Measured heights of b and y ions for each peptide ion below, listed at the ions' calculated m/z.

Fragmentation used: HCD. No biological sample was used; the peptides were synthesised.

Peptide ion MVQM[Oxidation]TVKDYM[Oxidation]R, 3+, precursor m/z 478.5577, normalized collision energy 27
add_peak(602.278, 999) y9^2+; add_peak(651.813, 959) y10^2+; add_peak(231.116, 180) b2
add_peak(538.249, 150) y8^2+; add_peak(485.218, 100) y3; add_peak(600.245, 80) y4
add_peak(728.340, 80) y5; add_peak(175.119, 40) y1; add_peak(464.731, 40) y7^2+
add_peak(928.456, 40) y7; add_peak(364.673, 30) y5^2+; add_peak(359.175, 20) b3
add_peak(827.408, 20) y6; add_peak(1075.491, 20) y8; add_peak(322.154, 10) y2
add_peak(414.208, 10) y6^2+; add_peak(475.228, 10) b8^2+

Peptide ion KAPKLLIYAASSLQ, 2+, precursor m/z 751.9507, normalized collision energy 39
add_peak(147.076, 999) y1; add_peak(260.160, 290) y2; add_peak(764.539, 130) b7
add_peak(651.455, 90) b6; add_peak(200.139, 80) b2; add_peak(998.640, 70) b9
add_peak(297.192, 60) b3; add_peak(927.603, 60) b8; add_peak(538.371, 50) b5
add_peak(425.287, 40) b4; add_peak(1069.677, 40) b10; add_peak(499.823, 30) b9^2+
add_peak(347.193, 20) y3; add_peak(434.225, 20) y4; add_peak(1243.741, 20) b12
add_peak(382.773, 10) b7^2+

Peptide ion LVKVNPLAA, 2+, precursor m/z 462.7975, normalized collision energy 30
add_peak(326.213, 999) b6^2+; add_peak(554.366, 809) b5; add_peak(161.092, 500) y2
add_peak(764.503, 330) b7; add_peak(651.419, 240) b6; add_peak(213.160, 220) b2
add_peak(712.435, 220) y7; add_peak(382.755, 130) b7^2+; add_peak(371.229, 120) y4
add_peak(418.274, 120) b8^2+; add_peak(811.504, 60) y8; add_peak(835.540, 60) b8
add_peak(440.323, 40) b4

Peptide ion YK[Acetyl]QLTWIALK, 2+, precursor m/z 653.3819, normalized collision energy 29
add_peak(972.588, 999) y8; add_peak(334.176, 709) b2; add_peak(844.529, 390) y7
add_peak(731.445, 300) y6; add_peak(571.850, 240) y9^2+; add_peak(331.234, 220) y3
add_peak(462.235, 220) b3; add_peak(630.397, 150) y5; add_peak(147.113, 130) y1
add_peak(444.318, 120) y4; add_peak(260.197, 110) y2; add_peak(1142.693, 70) y9
add_peak(862.446, 60) b6; add_peak(575.319, 50) b4; add_peak(676.366, 30) b5
add_peak(488.269, 20) b7^2+; add_peak(975.530, 20) b7; add_peak(1046.567, 20) b8